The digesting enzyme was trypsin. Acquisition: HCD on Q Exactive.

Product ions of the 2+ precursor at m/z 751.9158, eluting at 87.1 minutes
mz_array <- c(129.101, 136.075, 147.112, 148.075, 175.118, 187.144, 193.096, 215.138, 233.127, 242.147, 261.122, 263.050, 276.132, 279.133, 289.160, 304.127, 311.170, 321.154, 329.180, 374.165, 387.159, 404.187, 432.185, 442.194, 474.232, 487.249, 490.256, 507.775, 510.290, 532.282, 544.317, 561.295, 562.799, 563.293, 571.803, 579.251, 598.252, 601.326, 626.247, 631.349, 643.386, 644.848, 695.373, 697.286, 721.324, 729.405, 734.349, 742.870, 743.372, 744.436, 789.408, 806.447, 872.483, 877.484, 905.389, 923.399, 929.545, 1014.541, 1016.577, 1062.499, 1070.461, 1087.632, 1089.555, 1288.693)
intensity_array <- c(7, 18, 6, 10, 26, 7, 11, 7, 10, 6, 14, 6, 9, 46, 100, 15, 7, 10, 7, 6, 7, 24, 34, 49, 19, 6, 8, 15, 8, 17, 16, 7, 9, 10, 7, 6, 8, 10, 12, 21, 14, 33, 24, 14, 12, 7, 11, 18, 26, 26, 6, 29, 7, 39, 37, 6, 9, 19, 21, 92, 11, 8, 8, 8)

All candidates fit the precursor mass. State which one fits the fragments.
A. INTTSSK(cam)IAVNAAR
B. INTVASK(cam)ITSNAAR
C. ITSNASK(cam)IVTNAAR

C.

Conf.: strong
Annotation:
175.118: y1
532.282: y5
631.349: y6
744.436: y7
929.545: y8
1016.577: y9
544.317: y10^2
601.326: y11^2
1288.693: y12
644.848: y12^2
695.373: y13^2
215.138: b2
487.249: b5
872.483: b8
187.144: a2
374.165: int. TSNA